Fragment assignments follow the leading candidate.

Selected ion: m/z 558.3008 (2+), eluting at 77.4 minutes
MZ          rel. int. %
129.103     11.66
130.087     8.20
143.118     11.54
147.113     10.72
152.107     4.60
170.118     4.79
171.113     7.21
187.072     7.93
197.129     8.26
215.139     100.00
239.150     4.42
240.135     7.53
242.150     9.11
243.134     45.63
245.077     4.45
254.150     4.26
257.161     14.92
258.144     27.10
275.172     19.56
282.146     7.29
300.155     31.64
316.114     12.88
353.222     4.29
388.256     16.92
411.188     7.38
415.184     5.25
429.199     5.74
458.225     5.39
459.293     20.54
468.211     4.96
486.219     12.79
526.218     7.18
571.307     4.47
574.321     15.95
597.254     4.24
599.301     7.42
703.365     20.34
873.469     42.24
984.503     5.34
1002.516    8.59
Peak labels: 147.113 (y1) | 275.172 (y2) | 388.256 (y3) | 459.293 (y4) | 574.321 (y5) | 703.365 (y6) | 873.469 (y8) | 1002.516 (y9) | 243.134 (b2) | 300.155 (b3) | 129.103 (y1-H2O) | 130.087 (y1-NH3) | 257.161 (y2-H2O) | 258.144 (y2-NH3) | 984.503 (y9-H2O) | 282.146 (b3-H2O) | 215.139 (a2) | 143.118 (int(GL-CO)) | 171.113 (int(GL)) | 187.072 (int(EG)) | 242.150 (int(LQ)) | 245.077 (int(ED)) | 316.114 (int(EDA)) | 415.184 (int(GLED)) | 429.199 (int(EGLE))
Plausible peptides:
* LEGLEDALQK [confident]
Chemical formula: C48H82N12O18
Theoretical neutral mass: 1114.5870 Da
Precursor error: +0.0 ppm
Order taken from the database: none

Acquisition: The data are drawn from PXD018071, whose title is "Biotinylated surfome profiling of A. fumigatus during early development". Sample origin: Aspergillus fumigatus CEA10. The sample: strain: CEA10; extract: SDS buffer extract. Digestion was done with trypsin. For these measurements the instrument was Q Exactive HF.